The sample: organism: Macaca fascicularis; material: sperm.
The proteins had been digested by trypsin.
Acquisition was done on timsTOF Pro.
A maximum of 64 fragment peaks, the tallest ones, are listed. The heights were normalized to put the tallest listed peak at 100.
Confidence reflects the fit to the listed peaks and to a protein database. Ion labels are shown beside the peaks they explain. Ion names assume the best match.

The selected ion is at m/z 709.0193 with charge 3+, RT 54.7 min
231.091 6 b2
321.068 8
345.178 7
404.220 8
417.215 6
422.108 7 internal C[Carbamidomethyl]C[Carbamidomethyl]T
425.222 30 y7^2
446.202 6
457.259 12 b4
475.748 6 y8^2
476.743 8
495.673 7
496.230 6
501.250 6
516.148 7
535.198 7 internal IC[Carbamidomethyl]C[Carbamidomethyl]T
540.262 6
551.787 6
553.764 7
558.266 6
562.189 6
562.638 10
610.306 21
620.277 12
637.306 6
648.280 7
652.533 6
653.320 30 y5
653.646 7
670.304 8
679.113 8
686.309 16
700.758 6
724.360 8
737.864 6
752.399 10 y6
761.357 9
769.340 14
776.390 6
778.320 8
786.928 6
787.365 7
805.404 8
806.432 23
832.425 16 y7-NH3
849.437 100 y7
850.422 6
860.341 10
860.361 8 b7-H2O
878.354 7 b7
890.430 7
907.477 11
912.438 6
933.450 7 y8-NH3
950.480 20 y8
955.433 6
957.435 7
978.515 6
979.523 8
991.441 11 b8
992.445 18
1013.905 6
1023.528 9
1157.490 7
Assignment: TEIIC[Carbamidomethyl]C[Carbamidomethyl]TLIATPVGYDK[Carbamyl]K
Confidence: speculative
Other possibilities: TEIIC[Carbamidomethyl]C[Carbamidomethyl]TLIATPVGYDKK[Carbamyl] (speculative)